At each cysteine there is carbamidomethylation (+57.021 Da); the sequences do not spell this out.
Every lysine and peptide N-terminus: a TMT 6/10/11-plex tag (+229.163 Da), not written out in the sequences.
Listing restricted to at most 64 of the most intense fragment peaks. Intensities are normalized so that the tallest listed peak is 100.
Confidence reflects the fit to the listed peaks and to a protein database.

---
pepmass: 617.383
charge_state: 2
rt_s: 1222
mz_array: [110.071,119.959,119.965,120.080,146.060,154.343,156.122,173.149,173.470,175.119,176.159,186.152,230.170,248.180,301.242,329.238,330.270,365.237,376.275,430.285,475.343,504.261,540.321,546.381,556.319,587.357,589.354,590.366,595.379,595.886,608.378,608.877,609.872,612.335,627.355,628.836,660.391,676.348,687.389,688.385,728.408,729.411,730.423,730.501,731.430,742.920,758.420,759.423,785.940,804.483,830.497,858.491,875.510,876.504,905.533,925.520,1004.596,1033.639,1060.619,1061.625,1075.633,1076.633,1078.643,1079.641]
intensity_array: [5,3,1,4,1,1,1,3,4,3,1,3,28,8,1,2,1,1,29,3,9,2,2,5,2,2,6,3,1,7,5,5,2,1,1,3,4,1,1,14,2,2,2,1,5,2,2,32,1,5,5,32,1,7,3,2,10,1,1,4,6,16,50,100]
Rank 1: VTPSMLK - 0.80
Measured neutral mass: 1232.751 Da
Peak assignments:
230.170 whole tag
301.242 a1
329.238 b1
376.275 y1
430.285 b2
608.378 precursor-18^2
608.877 precursor-18^2 isotope
804.483 y5
830.497 a6
858.491 b6
905.533 y6

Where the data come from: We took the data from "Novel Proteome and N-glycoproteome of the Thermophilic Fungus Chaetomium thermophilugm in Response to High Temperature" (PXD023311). Organism of origin: Thermochaetoides thermophila. Sample details: strain: CGMCC 3.17990; material: mycelium; medium: CCM medium; time: 3 days growth; temperature: 30, 50 and 55 °C mixed in one TMT set; fraction: 6. Cleavage enzyme: trypsin. Run on Q Exactive Plus, fragmented with HCD.